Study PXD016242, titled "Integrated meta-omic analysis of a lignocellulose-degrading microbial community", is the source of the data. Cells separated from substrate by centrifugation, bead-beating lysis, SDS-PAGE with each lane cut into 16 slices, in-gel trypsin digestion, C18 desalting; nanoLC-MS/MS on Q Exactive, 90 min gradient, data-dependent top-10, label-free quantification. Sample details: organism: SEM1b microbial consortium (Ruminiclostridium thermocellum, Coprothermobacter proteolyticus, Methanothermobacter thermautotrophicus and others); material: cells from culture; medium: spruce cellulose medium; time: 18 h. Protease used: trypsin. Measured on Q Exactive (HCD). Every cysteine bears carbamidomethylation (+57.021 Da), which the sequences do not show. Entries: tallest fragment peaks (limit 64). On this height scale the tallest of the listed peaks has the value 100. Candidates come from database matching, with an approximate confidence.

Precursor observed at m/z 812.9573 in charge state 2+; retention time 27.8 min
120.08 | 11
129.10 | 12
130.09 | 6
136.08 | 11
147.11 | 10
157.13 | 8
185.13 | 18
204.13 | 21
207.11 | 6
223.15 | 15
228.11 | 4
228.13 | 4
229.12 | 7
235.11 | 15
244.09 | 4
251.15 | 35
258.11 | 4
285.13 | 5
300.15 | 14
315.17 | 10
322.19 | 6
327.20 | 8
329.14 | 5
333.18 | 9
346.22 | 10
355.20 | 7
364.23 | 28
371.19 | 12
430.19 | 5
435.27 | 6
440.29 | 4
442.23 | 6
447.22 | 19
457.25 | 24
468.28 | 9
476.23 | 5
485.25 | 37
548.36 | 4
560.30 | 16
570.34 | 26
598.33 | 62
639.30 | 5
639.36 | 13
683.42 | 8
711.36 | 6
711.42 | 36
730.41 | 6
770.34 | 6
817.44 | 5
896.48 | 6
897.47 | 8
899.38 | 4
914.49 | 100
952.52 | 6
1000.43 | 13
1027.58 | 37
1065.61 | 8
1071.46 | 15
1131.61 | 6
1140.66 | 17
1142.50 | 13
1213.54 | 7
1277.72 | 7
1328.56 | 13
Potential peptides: {"YALHLIPSGILNEGK": "99%"}
Formula: C75H121N19O21; Calculated mass: 1623.8984 Da; Error: +1.0 ppm; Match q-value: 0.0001; Neutral mass: 1623.900 Da; Residues whose order the peaks leave open: Y1-A2
Ions assigned: 129.10 is y1-H2O+ | 130.09 is y1-NH3+ | 136.08 is Y immonium | 147.11 is y1+ | 204.13 is y2+ | 207.11 is a2+ | 223.15 is int(LH-CO) | 228.13 is int(LN) | 235.11 is b2+ | 244.09 is int(NE) | 251.15 is int(LH) | 315.17 is y3-H2O+ | 322.19 is int(ALH) | 333.18 is y3+ | 355.20 is int(IPSG) | 364.23 is int(LHL) | 430.19 is y4-NH3+ | 435.27 is int(ALHL) | 447.22 is y4+ | 457.25 is a4+ | 468.28 is int(PSGIL) | 485.25 is b4+ | 560.30 is y5+ | 570.34 is a5+ | 598.33 is b5+ | 639.36 is y12++ | 683.42 is a6+ | 711.42 is b6+ | 730.41 is y7+ | 817.44 is y8+ | 896.48 is y9-H2O+ | 897.47 is y9-NH3+ | 914.49 is y9+ | 952.52 is b9+ | 1027.58 is y10+ | 1065.61 is b10+ | 1140.66 is y11+ | 1277.72 is y12+
Another precursor seems to contribute: LAIDAAATEMYEEAK/2 at m/z 813.39, with 185.13 is b2+ | 476.23 is y4+ | 639.30 is y5+ | 770.34 is y6+ | 899.38 is y7+ | 1000.43 is y8+ | 1071.46 is y9+ | 1142.50 is y10+ | 1213.54 is y11+ | 1328.56 is y12+